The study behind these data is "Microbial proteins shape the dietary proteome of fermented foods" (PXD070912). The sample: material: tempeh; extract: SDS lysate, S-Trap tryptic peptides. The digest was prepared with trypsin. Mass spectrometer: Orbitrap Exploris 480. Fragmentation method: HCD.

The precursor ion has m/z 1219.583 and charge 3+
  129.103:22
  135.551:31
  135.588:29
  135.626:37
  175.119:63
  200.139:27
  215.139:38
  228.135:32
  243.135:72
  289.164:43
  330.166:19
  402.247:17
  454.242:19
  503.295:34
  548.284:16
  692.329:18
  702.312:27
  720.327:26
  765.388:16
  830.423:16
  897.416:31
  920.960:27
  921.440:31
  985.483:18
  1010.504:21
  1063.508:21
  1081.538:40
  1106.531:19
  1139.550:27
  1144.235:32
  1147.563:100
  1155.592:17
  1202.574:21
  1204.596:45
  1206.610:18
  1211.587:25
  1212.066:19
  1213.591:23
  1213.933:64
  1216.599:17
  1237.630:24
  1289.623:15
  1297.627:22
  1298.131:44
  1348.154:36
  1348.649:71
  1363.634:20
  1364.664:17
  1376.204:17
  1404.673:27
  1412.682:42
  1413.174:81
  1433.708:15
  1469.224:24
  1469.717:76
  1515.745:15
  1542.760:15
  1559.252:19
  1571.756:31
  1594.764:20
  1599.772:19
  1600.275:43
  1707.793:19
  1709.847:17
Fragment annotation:
175.119,y1 +R
289.164,y2 +N
402.247,y3 +L
503.295,y4 +T
897.416,y7 +SRC(+47.98)
1010.504,y8 +L
1081.538,y9 +A
1237.630,y11 +GV
920.960,y16^2+
1147.563,y20^2+
1204.596,y21^2+ +N
1297.627,y22^2+ +W
1348.154,y23^2+ +T
1412.682,y24^2+ +E
1469.224,y25^2+ +I
1542.760,y26^2+ +F
1599.772,y28^2+ +GG
1707.793,y30^2+ +SE
243.135,b2 +IE
330.166,b3 +S
720.327,b7
1063.508,b10 +IET
1363.634,b12 +WN
702.312,b7-18
215.139,a2
692.329,a7
1213.591,prec-18^3+
200.139,internal-LN-28
228.135,internal-LN
454.242,internal-PNNK
1213.933,prec-18^3+ isotope
1298.131,y22^2+ isotope
1348.649,y23^2+ isotope
1413.174,y24^2+ isotope
1469.717,y25^2+ isotope
1600.275,y28^2+ isotope
Possible sequences:
#1 IESEGGFIETWNPNNKPFQC(+57.02)AGVALSRC(+47.98)TLNR	leaning, 80%
Measured neutral mass: 3655.727 Da